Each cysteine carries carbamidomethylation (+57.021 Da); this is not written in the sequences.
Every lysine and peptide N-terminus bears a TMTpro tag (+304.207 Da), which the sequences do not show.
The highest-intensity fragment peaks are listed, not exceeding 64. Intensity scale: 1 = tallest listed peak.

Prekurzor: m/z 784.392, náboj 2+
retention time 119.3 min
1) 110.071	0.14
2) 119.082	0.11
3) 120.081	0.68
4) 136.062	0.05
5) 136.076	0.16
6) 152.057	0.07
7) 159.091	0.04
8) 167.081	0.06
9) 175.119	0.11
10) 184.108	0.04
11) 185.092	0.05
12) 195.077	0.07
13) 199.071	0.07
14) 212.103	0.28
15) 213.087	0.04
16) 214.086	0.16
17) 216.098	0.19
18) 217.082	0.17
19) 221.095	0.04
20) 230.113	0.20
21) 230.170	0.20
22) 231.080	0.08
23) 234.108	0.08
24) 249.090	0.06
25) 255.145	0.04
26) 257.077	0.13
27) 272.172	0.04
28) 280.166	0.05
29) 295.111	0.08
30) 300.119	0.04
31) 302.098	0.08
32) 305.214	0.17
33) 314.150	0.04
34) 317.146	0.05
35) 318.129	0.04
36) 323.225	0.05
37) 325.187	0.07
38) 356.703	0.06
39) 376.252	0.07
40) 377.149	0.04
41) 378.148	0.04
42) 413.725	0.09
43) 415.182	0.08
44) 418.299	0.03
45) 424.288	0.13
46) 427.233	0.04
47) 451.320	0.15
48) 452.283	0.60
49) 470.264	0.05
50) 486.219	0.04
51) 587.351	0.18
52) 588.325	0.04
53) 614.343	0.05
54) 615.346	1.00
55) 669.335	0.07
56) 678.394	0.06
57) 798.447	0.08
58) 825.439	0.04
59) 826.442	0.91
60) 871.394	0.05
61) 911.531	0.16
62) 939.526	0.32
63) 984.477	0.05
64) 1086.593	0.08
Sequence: FYPNLFM(ox)TQS [99%]
PTMs: oxidation on M7
Calculated monoisotopic mass: 1566.7713 Da
Protein match: Vacuolar protein-sorting-associated protein 36 (VPS36, Q86VN1)
Location: 377-386
Protein's organism: Homo sapiens
Precursor neutral mass: 1566.769 Da
Stretches of unproven order: P3-N4, M7-T8, Q9-S10
Matched peaks:
mz,ion
120.081,immonium F
136.076,immonium Y
184.108,int PN-28
212.103,int PN
216.098,y2-18
217.082,y2-17
221.095,int M(ox)T-28
230.113,int TQ
231.080,int M(ox)T-18
234.108,y2
249.090,int M(ox)T
295.111,int FM(ox)
305.214,cleaved tag
317.146,y3-18
318.129,y3-17
325.187,int PNL
377.149,int M(ox)TQ
424.288,a1
452.283,b1
587.351,a2
615.346,b2
798.447,a4
826.442,b4
911.531,a5
939.526,b5
1086.593,b6

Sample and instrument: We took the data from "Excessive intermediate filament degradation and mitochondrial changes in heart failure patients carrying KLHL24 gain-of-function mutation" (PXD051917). In terms of species, the sample is from Homo sapiens. The enzyme used for digestion was trypsin. The instrument was Orbitrap Exploris 480, and the fragmentation method was HCD.